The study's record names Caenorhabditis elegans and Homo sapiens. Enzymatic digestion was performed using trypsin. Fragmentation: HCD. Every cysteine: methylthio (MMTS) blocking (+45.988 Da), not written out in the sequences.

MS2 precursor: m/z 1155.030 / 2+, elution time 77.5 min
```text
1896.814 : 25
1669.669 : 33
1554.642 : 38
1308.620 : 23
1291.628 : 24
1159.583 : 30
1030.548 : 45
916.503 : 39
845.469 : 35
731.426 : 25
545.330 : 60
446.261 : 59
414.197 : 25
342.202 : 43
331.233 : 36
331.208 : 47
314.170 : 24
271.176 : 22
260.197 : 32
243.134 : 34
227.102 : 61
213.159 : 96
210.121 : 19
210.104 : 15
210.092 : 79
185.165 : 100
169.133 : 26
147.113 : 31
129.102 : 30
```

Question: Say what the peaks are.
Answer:
ion	m/z
y(1)	147.113
y(2)	260.197
y(3)	331.233
y(4)	446.261
y(5)	545.330
y(7)	731.426
y(8)	845.469
y(9)	916.503
y(10)	1030.548
y(11)	1159.583
y(14)	1554.642
y(15)	1669.669
y(18)	1896.814
b(2)	213.159
b(3)	342.202
y(1)-H2O	129.102
a(2)	185.165
internal LE	243.134
internal LEA	314.170

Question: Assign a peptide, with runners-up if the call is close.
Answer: VLEAGGLDCDMENANSVVDALK, very high

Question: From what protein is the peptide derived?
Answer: Large ribosomal subunit protein P2 (rplp-2.1, O01504, Caenorhabditis elegans), residues 26 to 47.

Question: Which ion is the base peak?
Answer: m/z 185.165 is due to a(2), that is, the first 2 residues (VL), charge 1+, minus CO.

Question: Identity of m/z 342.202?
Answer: The peak at m/z 342.202 belongs to b(3), i.e. the first 3 residues (VLE), charge 1+.